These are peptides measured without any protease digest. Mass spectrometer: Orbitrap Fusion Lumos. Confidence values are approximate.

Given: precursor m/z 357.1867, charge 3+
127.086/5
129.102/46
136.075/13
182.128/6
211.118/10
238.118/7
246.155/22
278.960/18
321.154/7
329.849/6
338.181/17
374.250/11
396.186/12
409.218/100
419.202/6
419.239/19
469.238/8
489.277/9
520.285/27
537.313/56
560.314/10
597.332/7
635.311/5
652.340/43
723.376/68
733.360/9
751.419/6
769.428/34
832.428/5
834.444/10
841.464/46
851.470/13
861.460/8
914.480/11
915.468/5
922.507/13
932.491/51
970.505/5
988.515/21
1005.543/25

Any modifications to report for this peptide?
Yes, as follows: oxidation on M1.

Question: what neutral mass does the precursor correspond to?
1068.538 Da, where the mass equals 3 times (m/z − 1.00728).

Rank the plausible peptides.
#1 M(ox)AKADKARY - 0.99

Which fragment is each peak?
immonium Y 136.075 | y2-NH3 321.154 | y2 338.181 | y3 409.218 | b5-CH4SO 469.238 | y4-NH3 520.285 | y4 537.313 | b6-CH4SO 597.332 | y5-NH3 635.311 | y5 652.340 | y6 723.376 | y7-NH3 834.444 | y7 851.470 | y8 922.507

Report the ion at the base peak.
The ion at m/z 409.218 is y3, corresponding to the last 3 residues (ARY), charge 1+.

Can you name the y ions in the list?
y2, y3, y4, y5, y6, y7 and y8.